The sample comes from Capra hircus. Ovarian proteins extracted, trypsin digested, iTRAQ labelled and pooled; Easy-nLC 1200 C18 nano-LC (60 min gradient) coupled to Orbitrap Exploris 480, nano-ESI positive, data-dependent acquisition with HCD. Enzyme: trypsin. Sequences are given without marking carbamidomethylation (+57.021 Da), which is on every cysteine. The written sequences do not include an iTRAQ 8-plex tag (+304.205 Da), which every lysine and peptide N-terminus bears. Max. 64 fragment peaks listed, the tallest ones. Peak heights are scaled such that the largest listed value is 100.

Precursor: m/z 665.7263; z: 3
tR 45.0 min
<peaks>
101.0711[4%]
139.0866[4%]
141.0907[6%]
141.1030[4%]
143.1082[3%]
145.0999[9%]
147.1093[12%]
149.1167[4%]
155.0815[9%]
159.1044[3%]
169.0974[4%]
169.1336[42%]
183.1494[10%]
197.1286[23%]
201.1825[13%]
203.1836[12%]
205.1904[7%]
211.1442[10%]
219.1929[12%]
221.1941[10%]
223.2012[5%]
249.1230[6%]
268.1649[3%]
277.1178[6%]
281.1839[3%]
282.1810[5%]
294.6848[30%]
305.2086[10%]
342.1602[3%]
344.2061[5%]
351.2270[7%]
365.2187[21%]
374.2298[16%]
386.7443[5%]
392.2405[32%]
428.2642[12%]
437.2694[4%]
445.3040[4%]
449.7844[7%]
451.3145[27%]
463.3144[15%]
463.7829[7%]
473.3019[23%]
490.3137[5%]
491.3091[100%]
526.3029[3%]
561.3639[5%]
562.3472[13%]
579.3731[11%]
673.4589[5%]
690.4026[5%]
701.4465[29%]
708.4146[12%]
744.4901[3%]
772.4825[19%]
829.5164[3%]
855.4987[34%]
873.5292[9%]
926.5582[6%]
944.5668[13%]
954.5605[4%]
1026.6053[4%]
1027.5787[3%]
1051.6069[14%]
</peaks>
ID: SVPLATAPVFEQK [0.99]
Modifications: only the fixed ones; Formula: C78[13C]14H151N21[15N]2O25; Error: -4.6 ppm; Explained intensity: 62%; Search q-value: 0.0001; Neutral mass: 1994.157 Da
Ions assigned:
101.07: immonium Q
141.10: internal AP-CO
169.10: internal AP
169.13: internal VP-CO
183.15: internal PL-CO
197.13: internal VP
211.14: internal PL
249.12: internal FE-CO
268.16: internal APV
277.12: internal FE
282.18: internal PLA
305.21: cleaved tag
392.24: b1+
451.31: y1+
463.31: a2+
473.30: b2-H2O+
491.31: b2+
526.30: y6++
561.36: y2-H2O+
562.35: y2-NH3+
579.37: y2+
690.40: y3-H2O+
701.45: b4+
708.41: y3+
744.49: a5+
772.48: b5+
873.53: b6+
926.56: b7-H2O+
944.57: b7+
954.56: y5+
1051.61: y6+